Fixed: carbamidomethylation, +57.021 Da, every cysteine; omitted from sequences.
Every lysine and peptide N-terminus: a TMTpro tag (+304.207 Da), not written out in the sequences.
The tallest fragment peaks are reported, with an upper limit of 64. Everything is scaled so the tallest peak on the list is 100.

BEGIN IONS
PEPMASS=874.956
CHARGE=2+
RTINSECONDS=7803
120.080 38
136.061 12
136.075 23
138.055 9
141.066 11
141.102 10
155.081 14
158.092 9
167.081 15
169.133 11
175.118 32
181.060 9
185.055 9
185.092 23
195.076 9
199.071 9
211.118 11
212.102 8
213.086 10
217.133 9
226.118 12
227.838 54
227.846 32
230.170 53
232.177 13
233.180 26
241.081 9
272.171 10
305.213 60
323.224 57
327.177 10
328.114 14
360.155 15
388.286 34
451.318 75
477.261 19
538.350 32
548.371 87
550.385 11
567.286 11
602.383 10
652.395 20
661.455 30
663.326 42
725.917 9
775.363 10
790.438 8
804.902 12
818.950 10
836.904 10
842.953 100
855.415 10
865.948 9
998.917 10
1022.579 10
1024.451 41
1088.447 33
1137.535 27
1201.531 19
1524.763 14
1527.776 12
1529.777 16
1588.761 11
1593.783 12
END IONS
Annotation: 451.32: y1 +K, 548.37: y2 +P, 661.46: y3 +L, 477.26: b2 +GD, 663.33: b4 +AD, 1088.45: b7 +M[+15.9949]YD, 1201.53: b8 +L, 1022.58: y6-CH4SO, 1024.45: b7-CH4SO, 1137.54: b8-CH4SO, 842.95: p-CH4SO++, 865.95: p-H2O++, 136.08: Y immonium, 305.21: whole tag
Candidates, best first: {"GDADM[+15.9949]YDLPK": "99%"}
Modifications: oxidation on M5; Chemical formula: C64[13C]14H123N13[15N]4O25S; Intensity explained: 41%; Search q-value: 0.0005; Observed mass: 1747.897 Da; Order not shown by the fragments: G1-D2, A3-D4, M5-D7

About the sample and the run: The sample was obtained from Homo sapiens. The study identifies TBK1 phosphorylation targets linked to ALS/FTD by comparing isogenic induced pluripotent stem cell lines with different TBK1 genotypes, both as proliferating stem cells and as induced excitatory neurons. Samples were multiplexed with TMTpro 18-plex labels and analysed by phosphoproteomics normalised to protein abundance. Experimental condition: method: TMTpro 18-plex, Orbitrap HCD MS2. The proteins underwent trypsin digestion. How were the ions fragmented? By HCD.